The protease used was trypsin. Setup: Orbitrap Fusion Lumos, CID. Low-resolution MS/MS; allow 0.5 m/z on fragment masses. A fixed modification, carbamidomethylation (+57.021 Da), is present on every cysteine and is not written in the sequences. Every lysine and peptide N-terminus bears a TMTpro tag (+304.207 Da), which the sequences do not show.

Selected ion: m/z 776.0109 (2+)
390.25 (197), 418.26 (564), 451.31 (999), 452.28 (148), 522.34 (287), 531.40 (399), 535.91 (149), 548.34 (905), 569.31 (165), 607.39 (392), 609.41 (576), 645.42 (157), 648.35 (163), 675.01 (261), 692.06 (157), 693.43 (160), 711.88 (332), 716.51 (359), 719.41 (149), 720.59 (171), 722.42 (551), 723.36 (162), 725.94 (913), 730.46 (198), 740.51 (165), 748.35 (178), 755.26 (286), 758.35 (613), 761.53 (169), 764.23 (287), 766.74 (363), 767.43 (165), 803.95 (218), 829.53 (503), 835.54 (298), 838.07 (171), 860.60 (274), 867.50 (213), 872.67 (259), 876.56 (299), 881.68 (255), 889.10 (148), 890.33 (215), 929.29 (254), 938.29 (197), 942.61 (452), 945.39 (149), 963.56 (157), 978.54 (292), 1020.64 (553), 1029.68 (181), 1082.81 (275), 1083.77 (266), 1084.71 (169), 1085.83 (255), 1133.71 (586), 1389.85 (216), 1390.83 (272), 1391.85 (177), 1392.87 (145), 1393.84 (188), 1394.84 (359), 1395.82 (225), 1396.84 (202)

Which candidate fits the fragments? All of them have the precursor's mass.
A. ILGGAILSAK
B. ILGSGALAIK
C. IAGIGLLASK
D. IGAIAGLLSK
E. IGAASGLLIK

A.

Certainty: 0.99
Identified fragments:
mz,ion
390.25,a1
418.26,b1
451.31,y1
452.28,y1 iso1
522.34,y2
531.40,b2
609.41,y3
645.42,b4
716.51,b5
722.42,y4
723.36,y4 iso1
766.74,prec-H2O++
829.53,b6
835.54,y5
942.61,b7
963.56,y7
1020.64,y8
1029.68,b8
1133.71,y9